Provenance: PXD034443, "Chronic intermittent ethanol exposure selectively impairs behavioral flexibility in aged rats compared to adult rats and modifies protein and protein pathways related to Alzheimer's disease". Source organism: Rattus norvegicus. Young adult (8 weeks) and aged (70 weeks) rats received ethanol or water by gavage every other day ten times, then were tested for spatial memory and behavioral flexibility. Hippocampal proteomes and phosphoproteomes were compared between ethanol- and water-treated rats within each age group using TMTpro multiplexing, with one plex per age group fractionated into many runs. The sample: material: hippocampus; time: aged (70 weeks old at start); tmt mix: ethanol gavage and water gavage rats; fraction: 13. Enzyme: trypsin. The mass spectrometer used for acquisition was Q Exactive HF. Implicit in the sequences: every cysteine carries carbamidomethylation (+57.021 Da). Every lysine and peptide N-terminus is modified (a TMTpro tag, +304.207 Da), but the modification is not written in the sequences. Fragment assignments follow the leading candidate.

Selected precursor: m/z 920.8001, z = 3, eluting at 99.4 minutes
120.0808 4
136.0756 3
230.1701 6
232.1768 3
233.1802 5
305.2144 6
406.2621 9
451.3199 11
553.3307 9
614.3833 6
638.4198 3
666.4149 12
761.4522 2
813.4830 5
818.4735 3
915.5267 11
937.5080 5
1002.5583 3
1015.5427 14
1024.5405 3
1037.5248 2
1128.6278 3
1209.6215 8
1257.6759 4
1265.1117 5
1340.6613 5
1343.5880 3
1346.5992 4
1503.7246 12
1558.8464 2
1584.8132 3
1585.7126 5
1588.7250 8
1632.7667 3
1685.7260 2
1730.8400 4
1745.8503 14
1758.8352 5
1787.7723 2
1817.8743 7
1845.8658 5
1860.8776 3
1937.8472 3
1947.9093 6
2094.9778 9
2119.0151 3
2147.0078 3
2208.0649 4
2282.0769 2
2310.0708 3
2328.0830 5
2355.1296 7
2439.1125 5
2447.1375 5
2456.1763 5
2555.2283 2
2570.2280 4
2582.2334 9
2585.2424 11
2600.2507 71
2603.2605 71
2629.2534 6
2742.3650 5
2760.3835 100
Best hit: unidentified